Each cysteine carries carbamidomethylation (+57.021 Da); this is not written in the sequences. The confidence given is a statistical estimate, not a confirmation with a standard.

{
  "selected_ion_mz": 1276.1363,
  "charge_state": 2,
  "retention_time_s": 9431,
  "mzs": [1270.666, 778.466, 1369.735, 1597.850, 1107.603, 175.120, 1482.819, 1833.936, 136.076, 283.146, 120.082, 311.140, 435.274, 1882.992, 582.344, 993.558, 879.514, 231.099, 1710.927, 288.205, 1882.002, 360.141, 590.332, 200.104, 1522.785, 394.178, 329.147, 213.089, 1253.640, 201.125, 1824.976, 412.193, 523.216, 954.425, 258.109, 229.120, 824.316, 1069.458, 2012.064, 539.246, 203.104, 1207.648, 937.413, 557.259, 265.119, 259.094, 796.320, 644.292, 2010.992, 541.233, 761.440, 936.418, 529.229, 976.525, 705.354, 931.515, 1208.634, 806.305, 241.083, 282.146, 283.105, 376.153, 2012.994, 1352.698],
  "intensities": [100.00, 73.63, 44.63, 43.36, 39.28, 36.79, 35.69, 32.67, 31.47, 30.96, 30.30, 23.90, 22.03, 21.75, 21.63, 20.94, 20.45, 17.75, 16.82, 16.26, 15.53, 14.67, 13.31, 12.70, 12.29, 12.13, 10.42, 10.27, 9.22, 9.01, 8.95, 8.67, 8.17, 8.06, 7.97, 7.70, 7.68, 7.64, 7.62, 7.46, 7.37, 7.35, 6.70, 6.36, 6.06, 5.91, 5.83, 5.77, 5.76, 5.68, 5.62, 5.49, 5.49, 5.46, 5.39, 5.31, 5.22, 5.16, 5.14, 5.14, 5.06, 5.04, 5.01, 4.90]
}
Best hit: FYTEEGNLDLVYNNTPVFFIR
Match confidence: 0.99
Chemical formula: C120H171N27O35
Monoisotopic mass: 2550.2431 Da
Mass error: +5.9 ppm
Cleavages seen: 18 of 20
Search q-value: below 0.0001
Protein's organism: Candida albicans
Precursor neutral mass: 2550.258 Da
Residues whose order the peaks leave open: F1-Y2, P16-V17
Assignments: imm F (120.08), imm Y (136.08), y1 (175.12), internal LD-CO (201.13), internal TE-CO (203.10), internal TE-H2O (213.09), internal LD (229.12), internal TE (231.10), internal EE-H2O (241.08), internal EE (259.09), internal YT (265.12), a2 (283.15), y2 (288.21), b2 (311.14), internal TEE (360.14), b3-H2O (394.18), b3 (412.19), y3 (435.27), b4 (541.23), y4 (582.34), y6-NH3 (761.44), y6 (778.47), b7-NH3 (824.32), y7 (879.51), b8-H2O (936.42), b8 (954.43), y8-NH3 (976.53), y8 (993.56), b9 (1069.46), y9 (1107.60), y10-NH3 (1253.64), y10 (1270.67), y11-NH3 (1352.70), y11 (1369.74), y12 (1482.82), y13 (1597.85), y14 (1710.93), y15 (1824.98), y16 (1882.00), y16 13C (1882.99)

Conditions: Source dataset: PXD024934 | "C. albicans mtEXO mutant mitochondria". The specimen is from Candida albicans. Recorded for this sample: material: isolated mitochondria; extract: FASP trypsin digest. The proteins underwent trypsin digestion. These are HCD spectra acquired on LTQ Orbitrap Elite.